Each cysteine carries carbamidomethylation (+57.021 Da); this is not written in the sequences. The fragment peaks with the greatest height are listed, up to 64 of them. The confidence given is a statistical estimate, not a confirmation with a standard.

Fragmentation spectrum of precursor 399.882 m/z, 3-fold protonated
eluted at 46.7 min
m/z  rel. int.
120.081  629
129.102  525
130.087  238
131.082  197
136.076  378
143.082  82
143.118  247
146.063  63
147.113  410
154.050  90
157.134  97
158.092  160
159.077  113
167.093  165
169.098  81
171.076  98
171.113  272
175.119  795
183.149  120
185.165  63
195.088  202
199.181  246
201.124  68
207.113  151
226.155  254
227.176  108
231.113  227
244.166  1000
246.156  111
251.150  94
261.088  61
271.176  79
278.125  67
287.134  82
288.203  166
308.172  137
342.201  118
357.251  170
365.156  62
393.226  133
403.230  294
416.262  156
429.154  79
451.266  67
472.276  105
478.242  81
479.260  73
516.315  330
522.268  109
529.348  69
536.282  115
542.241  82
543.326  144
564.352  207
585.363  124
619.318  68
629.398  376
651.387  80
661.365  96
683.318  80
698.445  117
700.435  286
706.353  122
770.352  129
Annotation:
- 147.113: y1 +K
- 244.166: y2 +P
- 357.251: y3 +L
- 472.276: y4 +D
- 585.363: y5 +I
- 698.445: y6 +L
- 159.077: b2 +AS
- 129.102: y1-H2O
- 130.087: y1-NH3
- 226.155: y2-H2O
- 131.082: a2
- 308.172: int. GHL
- 342.201: int. LID
- 429.154: int. SM[Oxidation]GH
- 479.260: int. HLID
Peptide candidates:
1. ASM[Oxidation]GHLIDLPK (secure)
PTMs: oxidation on M3 | Formula: C52H88N14O16S | Matched intensity: 31% | Precursor neutral mass: 1196.624 Da
Likely interfering peptide: VALIVER/2 at m/z 400.26, with b2 171.113, y1 175.119, y3 403.230, y4 516.315, y5 629.398, y6 700.435

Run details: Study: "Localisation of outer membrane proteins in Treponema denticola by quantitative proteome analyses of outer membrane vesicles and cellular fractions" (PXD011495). Sample: Treponema denticola ATCC 35405. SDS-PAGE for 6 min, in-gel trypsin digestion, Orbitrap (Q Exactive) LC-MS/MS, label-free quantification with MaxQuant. The sample: strain: ATCC 35405. Proteolytic enzyme: trypsin. These are HCD spectra acquired on Q Exactive.